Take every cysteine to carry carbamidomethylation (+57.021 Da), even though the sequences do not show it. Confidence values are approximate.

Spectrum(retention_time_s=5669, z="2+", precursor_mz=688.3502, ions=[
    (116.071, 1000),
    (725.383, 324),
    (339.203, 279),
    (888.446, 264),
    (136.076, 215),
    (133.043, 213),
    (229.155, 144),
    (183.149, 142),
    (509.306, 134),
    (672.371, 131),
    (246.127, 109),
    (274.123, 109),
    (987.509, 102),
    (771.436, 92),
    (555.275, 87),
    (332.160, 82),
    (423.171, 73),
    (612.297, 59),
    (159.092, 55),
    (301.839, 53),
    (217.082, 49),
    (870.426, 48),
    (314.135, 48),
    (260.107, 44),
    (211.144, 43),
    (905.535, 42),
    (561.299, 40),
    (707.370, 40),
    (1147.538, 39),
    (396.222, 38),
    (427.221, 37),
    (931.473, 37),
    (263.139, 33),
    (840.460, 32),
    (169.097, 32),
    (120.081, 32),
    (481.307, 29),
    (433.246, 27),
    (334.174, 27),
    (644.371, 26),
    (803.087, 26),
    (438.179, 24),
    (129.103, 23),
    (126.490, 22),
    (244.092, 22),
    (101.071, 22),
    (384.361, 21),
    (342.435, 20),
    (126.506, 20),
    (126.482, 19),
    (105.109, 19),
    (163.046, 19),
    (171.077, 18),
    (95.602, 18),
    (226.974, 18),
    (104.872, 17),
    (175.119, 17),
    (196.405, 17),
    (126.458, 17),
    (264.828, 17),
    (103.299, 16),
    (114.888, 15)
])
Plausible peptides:
* TDPIQGLYVCLP	secure
Modified residues: only the fixed ones; Molecular formula: C62H98N14O19S; Theoretical neutral mass: 1374.6853 Da; Precursor mass error: +0.4 ppm; Share of listed intensity explained: 77%; Protein's organism: Sordaria macrospora
Fragment assignments: 116.071 is y1; 229.155 is y2; 217.082 is b2; 314.135 is b3; 427.221 is b4; 555.275 is b5; 612.297 is b6; 725.383 is b7; 888.446 is b8; 987.509 is b9; 1147.538 is b10; 211.144 is y2-H2O; 707.370 is b7-H2O; 870.426 is b8-H2O; 246.127 is int. CL-CO; 260.107 is int. VC; 263.139 is int. YV; 274.123 is int. CL; 334.174 is int. GLY; 339.203 is int. PIQ; 396.222 is int. PIQG; 423.171 is int. YVC; 433.246 is int. GLYV; 509.306 is int. PIQGL; 672.371 is int. PIQGLY; 101.071 is imm(Q); 133.043 is imm(C(cam)); 136.076 is imm(Y)

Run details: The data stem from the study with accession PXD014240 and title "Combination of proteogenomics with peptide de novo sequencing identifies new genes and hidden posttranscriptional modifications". Source organism: Sordaria macrospora. Recorded for this sample: strain: R19027 (wild type); genotype: wild type; genome: PRJNA391581; material: mycelium; time: 7 days; medium: BMM liquid medium; method: trypsin digestion, pH 8. Proteins were cut into peptides with trypsin.